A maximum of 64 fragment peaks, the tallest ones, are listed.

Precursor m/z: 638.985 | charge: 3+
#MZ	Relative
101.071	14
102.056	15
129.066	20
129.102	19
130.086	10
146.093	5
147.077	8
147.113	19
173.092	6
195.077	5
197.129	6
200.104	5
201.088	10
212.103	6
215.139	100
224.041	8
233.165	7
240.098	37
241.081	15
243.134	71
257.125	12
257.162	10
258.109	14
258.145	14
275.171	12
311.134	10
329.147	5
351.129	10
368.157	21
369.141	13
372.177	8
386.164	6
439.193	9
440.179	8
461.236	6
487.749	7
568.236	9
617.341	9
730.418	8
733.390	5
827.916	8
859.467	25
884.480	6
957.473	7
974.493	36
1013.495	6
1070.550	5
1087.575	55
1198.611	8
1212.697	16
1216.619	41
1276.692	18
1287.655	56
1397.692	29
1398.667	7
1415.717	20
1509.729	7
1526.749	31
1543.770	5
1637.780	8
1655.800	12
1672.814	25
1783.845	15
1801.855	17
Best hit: IEEQQAELDEIRGEQK
Conf.: 0.99
Modified residues: none
Backbone bonds with an ion: 14 of 15
From protein: Peptide chain release factor 2 (prfB, P28367)
Taxon: Bacillus subtilis
Measured neutral mass: 1913.933 Da
Order not fixed by the main ion series: G13-E14
What each peak is: Q immonium = 101.071 | E immonium = 102.056 | y1-H2O = 129.102 | y1-NH3 = 130.086 | y1 = 147.113 | internal AE-CO = 173.092 | internal QA = 200.104 | internal AE = 201.088 | a2 = 215.139 | internal EQ-H2O = 240.098 | b2 = 243.134 | internal QQ = 257.125 | y2-H2O = 257.162 | internal EQ = 258.109 | y2-NH3 = 258.145 | y2 = 275.171 | internal QAE-H2O = 311.134 | internal QAE = 329.147 | internal EQQ-H2O = 368.157 | b3 = 372.177 | internal EQQ = 386.164 | y4 = 461.236 | y8 2+ = 487.749 | y5 = 617.341 | y6 = 730.418 | y7 = 859.467 | y8-NH3 = 957.473 | y8 = 974.493 | y9-NH3 = 1070.550 | y9 = 1087.575 | y10-H2O = 1198.611 | y10 = 1216.619 | y11 = 1287.655 | y12-H2O = 1397.692 | y12 = 1415.717 | y13-NH3 = 1526.749 | y13 = 1543.770 | y14-NH3 = 1655.800 | y14 = 1672.814 | y15-H2O = 1783.845 | y15 = 1801.855

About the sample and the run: The sample is from Bacillus subtilis subsp. subtilis str. 168. Sample conditions: strain: 168. The peptides come from proteins digested with trypsin. What were the spectra measured on? Q Exactive.